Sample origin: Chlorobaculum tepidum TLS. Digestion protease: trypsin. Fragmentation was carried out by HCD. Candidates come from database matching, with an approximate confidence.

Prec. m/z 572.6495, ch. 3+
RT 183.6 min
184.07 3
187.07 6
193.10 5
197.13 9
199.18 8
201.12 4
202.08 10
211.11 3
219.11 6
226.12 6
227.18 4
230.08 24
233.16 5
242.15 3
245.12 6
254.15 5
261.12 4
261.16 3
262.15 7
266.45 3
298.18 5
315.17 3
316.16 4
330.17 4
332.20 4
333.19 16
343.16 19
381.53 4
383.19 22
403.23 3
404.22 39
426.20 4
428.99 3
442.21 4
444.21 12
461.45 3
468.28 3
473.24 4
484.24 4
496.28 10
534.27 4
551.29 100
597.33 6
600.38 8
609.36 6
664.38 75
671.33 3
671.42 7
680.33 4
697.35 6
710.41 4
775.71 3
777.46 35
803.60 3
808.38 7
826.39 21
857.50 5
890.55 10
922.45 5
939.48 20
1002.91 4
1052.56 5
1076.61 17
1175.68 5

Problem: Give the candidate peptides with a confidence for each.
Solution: NDITPVGELLLFAASR
Match confidence: secure

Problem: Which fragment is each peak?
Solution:
- y2, 262.15
- y3, 333.19
- y4, 404.22
- y5, 551.29
- y6, 664.38
- y7, 777.46
- y8, 890.55
- y10, 1076.61
- y11, 1175.68
- b2, 230.08
- b3, 343.16
- b4, 444.21
- b7, 697.35
- b8, 826.39
- b9, 939.48
- b10, 1052.56
- y2-NH3, 245.12
- y3-NH3, 316.16
- y5-NH3, 534.27
- b4-H2O, 426.20
- b7-NH3, 680.33
- b8-H2O, 808.38
- b9-NH3, 922.45
- a2, 202.08
- a3, 315.17
- internal GE, 187.07
- internal PV, 197.13
- internal LL-CO, 199.18
- internal FA, 219.11
- internal LL, 227.18
- internal LF-CO, 233.16
- internal PVG, 254.15
- internal LF, 261.16
- internal TPV, 298.18
- internal DIT, 330.17
- internal LFA, 332.20
- internal PVGE, 383.19
- internal LFAA, 403.23
- internal PVGEL, 496.28
- internal PVGELL, 609.36